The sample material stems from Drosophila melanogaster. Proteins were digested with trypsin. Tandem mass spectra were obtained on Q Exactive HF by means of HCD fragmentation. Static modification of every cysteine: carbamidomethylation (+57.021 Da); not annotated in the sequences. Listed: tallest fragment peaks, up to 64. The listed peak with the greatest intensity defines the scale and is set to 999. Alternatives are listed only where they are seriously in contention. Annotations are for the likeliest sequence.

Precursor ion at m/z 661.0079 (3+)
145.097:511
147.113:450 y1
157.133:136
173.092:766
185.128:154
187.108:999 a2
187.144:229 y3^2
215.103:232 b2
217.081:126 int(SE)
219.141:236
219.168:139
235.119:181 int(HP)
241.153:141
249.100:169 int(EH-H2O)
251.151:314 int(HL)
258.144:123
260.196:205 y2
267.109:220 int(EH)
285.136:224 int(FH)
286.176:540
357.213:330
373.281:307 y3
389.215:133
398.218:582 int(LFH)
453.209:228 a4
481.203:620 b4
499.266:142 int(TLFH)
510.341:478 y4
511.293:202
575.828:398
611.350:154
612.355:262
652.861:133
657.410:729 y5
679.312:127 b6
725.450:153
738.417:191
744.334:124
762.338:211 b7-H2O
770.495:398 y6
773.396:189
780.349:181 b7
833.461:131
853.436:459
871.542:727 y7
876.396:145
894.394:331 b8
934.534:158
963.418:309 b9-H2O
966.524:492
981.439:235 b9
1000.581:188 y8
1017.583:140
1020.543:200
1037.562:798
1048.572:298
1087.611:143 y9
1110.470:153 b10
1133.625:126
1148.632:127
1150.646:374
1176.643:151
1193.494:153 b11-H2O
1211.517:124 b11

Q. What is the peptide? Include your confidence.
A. DVEHPTTNSETLFHLLK [high]

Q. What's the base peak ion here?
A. The peak at m/z 187.108 belongs to a2, i.e. the first 2 residues (DV), charge 1+, minus CO.

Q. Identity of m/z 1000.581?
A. The peak at m/z 1000.581 is y8: the last 8 residues (ETLFHLLK), charge 1+.

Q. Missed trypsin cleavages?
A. No.

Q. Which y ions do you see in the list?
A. y1, y2, y3, y4, y5, y6, y7, y8 and y9.